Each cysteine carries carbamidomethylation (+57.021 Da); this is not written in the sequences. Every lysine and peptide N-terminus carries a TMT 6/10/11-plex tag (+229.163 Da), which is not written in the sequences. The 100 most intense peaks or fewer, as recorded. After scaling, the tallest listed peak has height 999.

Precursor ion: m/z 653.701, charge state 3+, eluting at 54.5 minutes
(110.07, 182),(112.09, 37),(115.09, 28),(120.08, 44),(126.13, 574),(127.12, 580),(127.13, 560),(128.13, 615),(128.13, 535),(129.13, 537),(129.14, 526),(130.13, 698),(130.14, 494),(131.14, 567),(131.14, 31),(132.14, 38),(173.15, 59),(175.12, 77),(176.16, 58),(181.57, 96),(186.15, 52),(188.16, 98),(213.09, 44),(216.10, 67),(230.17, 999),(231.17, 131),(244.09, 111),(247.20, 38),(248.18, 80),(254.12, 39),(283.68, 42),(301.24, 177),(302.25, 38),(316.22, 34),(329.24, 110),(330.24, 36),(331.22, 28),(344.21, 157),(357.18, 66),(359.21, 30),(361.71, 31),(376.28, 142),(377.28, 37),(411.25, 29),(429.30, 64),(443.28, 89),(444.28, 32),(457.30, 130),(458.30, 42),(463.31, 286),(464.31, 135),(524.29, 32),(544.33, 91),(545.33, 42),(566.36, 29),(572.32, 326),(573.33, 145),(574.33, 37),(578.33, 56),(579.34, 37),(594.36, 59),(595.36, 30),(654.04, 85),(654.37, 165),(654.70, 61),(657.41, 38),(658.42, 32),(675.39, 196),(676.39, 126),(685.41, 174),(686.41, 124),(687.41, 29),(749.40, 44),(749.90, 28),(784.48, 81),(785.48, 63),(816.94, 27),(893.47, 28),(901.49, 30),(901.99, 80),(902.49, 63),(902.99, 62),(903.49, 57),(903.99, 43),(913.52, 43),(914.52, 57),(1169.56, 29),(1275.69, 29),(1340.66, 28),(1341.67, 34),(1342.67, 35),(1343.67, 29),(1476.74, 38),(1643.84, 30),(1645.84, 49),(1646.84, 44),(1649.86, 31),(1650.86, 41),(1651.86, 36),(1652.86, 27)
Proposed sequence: VNEIVETNRPDSK [0.99]
Intensity explained: 76% | Protein match: 26S proteasome non-ATPase regulatory subunit 6 (Psmd6, Q99JI4) | Position in protein: 350-362 | Taxon: Mus musculus
Assignments: 112.09: imm R-NH3, 126.13: reporter, 127.12: reporter, 127.13: reporter, 128.13: reporter, 128.13: reporter, 129.13: reporter, 129.14: reporter, 130.13: reporter, 130.14: reporter, 131.14: reporter, 131.14: reporter, 132.14: reporter M+1, 230.17: intact tag, 231.17: intact tag M+1, 301.24: a1, 302.25: a1 M+1, 329.24: b1, 330.24: b1 M+1, 357.18: int(NEI), 376.28: y1, 377.28: y1 M+1, 443.28: b2, 444.28: b2 M+1, 463.31: y2, 464.31: y2 M+1, 544.33: a3, 545.33: a3 M+1, 572.32: b3, 573.33: b3 M+1, 574.33: b3 M+2, 578.33: y3, 579.34: y3 M+1, 657.41: a4, 658.42: a4 M+1, 675.39: y4, 676.39: y4 M+1, 685.41: b4, 686.41: b4 M+1, 687.41: b4 M+2, 784.48: b5, 785.48: b5 M+1, 913.52: b6

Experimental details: The analysed material came from Mus musculus. Conditions of this sample: strain: C57BL/6J background; material: hippocampus; time: postnatal day 20; extract: total proteome (phospho-enrichment flow-through), high-pH reversed-phase fraction; tmt mix: 5 control and 5 Ndr1/2 double knockout hippocampi; fraction: high-pH fraction 4. Proteolysis was carried out with trypsin. Note that the data were acquired on Orbitrap Eclipse with HCD fragmentation.